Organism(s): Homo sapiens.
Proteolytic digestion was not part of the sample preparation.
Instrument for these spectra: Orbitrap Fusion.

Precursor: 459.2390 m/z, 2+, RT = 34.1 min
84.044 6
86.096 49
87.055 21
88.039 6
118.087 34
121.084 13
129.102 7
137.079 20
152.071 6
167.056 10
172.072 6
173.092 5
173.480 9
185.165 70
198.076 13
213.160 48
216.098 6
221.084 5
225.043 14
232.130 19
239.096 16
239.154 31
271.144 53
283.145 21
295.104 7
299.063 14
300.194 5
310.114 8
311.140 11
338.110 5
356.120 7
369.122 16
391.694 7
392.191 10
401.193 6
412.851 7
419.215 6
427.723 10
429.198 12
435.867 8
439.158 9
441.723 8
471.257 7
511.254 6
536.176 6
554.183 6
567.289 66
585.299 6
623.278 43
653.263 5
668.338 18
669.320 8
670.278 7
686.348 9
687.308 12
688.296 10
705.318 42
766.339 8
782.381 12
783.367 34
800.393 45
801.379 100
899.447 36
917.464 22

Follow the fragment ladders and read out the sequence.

Precursor m/z 459.2390, charge 2+, neutral mass 916.463 Da.

From a start of water plus a proton (19.018), the y ions read from the C-terminal end:
y1 118.087: +99.069 = V
y2 232.130: +114.043 = N
y? 705.318: +473.188 = a gap, left open
Last y -> MH+ (whole peptide): 212.15 = a gap consistent with L/I + V

From the N-terminus, the b series, with one proton (1.007) as its origin:
b2 213.160: +212.153 = a gap consistent with L/I + V
b3 300.194: +87.034 = S
b5 471.257: +171.063 = a gap consistent with G + N
b? 585.299: +114.042 = perhaps N, or G + G
b? 686.348: +101.049 = T
b? 800.393: +114.045 = N
How far from the last b ion to MH+ minus water? 99.07 = V

Partial sequence: {212.153}S{171.063}{114.042}TNV.

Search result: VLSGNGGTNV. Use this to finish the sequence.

VL weighs 212.152, for the gap of 212.153.
GN weighs 171.064, for the gap of 171.063.
GG weighs 114.043, for the gap of 114.042.
Total: 916.461 Da calculated, 916.463 Da from the precursor.

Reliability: confident
Marked peaks: 118.09 y1; 232.13 y2; 705.32 y8; 213.16 b2; 300.19 b3; 471.26 b5; 585.30 b7; 686.35 b8; 800.39 b9; 687.31 y8-H2O; 688.30 y8-NH3; 801.38 y9-NH3; 511.25 b6-NH3; 567.29 b7-H2O; 668.34 b8-H2O; 669.32 b8-NH3; 782.38 b9-H2O; 783.37 b9-NH3; 185.17 a2; 917.46 p; 172.07 internal GN; 216.10 internal TN; 86.10 immonium L/I; 87.06 immonium N